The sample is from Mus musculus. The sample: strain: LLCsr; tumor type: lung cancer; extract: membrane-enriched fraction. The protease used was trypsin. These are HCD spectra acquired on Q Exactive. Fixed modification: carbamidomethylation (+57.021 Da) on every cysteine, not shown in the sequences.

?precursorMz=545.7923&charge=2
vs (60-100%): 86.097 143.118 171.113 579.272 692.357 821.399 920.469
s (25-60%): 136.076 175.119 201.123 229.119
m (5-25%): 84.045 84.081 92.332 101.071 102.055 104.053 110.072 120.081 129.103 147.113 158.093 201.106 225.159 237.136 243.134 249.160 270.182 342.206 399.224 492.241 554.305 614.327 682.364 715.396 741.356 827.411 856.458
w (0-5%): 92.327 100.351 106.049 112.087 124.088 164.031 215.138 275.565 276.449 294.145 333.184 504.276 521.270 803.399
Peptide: AVVEISTSER 0.99
Formula: C45H79N13O18; Calculated monoisotopic mass: 1089.5666 Da; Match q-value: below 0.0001; Species: Mus musculus; Observed mass: 1089.570 Da; Residues the ladder does not order: A1-V2, T7-E9
Annotation: E-H2O immonium (84.045), L/I immonium (86.097), E immonium (102.055), R-NH3 immonium (112.087), a2 (143.118), y1-NH3 (158.093), b2 (171.113), y1 (175.119), int(IS) (201.123), int(EI-CO) (215.138), int(VE) (229.119), int(EI) (243.134), b3 (270.182), b4 (399.224), y4 (492.241), y5 (579.272), y6 (692.357), y7 (821.399), y8 (920.469)